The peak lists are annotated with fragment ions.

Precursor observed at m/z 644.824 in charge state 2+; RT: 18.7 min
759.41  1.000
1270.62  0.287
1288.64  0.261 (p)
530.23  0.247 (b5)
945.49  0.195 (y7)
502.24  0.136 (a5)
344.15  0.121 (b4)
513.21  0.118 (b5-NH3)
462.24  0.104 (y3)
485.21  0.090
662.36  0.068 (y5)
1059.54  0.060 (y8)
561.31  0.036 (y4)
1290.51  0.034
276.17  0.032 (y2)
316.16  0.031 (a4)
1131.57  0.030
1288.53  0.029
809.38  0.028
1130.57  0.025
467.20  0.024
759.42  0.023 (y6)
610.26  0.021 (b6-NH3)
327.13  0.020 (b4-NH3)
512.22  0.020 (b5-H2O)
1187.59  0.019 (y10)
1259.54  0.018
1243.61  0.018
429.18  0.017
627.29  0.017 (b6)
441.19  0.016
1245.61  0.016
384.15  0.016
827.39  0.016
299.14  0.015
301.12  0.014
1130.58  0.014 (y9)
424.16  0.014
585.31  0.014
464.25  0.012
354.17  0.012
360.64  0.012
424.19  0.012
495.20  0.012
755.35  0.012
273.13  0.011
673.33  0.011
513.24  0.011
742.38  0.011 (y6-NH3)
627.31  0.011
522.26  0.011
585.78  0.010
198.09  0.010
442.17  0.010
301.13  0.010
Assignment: TGANWPTVWTR
Certainty: very high
Alternative assignments: n/a
Molecular formula: C59H85N17O16 | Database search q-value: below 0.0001 | Species: Akkermansia muciniphila | Order taken from the database: T10-R11

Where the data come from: Organism(s): Akkermansia muciniphila ATCC BAA-835. Sample details: strain: ATCC BAA-835; treatment: monoculture; medium: BHI base medium; material: cell pellet; time: 24 h. Proteolysis: trypsin. The measurements were made on timsTOF Pro.